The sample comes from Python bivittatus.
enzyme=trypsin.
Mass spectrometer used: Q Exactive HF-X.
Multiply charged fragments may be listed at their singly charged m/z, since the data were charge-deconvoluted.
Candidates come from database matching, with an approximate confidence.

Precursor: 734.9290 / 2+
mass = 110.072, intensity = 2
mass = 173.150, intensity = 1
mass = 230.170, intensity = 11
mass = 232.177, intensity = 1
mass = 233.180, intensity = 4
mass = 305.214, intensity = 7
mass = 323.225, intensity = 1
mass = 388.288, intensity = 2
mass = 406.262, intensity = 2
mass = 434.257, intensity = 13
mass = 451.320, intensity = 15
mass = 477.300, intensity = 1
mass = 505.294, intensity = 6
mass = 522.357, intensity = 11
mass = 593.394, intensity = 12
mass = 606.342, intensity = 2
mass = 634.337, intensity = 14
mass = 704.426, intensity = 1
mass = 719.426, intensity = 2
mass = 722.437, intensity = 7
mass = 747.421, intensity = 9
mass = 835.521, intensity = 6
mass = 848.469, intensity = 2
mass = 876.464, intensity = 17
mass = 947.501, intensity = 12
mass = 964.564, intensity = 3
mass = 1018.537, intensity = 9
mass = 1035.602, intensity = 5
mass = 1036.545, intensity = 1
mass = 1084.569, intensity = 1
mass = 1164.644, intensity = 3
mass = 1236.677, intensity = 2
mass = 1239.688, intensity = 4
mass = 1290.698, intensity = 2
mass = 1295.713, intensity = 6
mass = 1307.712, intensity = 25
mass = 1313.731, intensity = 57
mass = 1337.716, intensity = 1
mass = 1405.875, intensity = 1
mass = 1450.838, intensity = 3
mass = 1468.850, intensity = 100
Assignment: [+304.2071]-EAELEAAK[+304.2071], probability 99%
Mods: a TMTpro tag on the N-terminus and a TMTpro tag on K8; Share of listed intensity explained: 66%; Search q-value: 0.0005; Source protein: Plectin isoform X1 (LOC103048428, A0A9F3QTW4); Protein's organism: Python bivittatus; Precursor neutral mass: 1467.843 Da; Order taken from the database: none
Marked peaks:
305.214	tag ion
406.262	a1
434.257	b1
451.320	y1
477.300	a2
505.294	b2
522.357	y2
593.394	y3
606.342	a3
634.337	b3
704.426	y4-H2O
719.426	a4
722.437	y4
747.421	b4
835.521	y5
848.469	a5
876.464	b5
947.501	b6
964.564	y6
1018.537	b7
1035.602	y7
1468.850	p